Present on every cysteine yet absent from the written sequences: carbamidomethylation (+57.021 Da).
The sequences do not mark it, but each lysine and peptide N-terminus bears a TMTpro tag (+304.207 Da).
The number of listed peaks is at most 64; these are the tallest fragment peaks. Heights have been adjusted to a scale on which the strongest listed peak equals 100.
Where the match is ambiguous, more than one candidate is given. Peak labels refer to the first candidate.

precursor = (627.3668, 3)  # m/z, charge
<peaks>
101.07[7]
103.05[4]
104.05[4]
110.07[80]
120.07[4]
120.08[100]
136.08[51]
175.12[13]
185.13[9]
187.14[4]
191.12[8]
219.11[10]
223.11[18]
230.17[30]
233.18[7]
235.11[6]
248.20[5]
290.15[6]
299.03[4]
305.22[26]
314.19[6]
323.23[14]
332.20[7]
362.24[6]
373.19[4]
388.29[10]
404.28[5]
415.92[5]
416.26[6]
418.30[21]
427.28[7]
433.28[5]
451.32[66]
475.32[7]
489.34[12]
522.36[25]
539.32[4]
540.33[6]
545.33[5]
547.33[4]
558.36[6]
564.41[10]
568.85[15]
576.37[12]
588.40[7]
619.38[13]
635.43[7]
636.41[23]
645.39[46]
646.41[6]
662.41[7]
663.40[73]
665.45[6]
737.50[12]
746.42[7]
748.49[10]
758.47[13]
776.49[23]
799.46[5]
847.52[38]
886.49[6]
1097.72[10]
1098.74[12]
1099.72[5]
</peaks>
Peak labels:
y1 +K	451.32
y2 +A	522.36
y5 +SYN	886.49
b1 +L	418.30
b2 +A	489.34
b3 +S	576.37
b4 +S	663.40
b5 +I	776.49
b6 +A	847.52
y3-NH3	619.38
b3-H2O	558.36
b4-H2O	645.39
b5-H2O	758.47
a5	748.49
IA internal	185.13
AF-CO internal	191.12
AF internal	219.11
FS internal	235.11
IAF internal	332.20
Imm-F	120.08
Imm-Y	136.08
whole tag	305.22
Putative peptide: LASSIAFSYNAK
Confidence: 99%
Mass error: +4.5 ppm; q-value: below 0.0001; Observed mass: 1879.079 Da; Stretches of unproven order: S8-N10

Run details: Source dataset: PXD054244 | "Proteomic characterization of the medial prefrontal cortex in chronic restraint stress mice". Derived from Mus musculus. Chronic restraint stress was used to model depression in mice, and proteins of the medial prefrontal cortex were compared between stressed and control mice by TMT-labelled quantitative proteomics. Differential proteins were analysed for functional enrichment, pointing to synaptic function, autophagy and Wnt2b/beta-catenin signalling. Conditions of this sample: material: medial prefrontal cortex. Cleaved with trypsin. Instrument used: Orbitrap Fusion Lumos.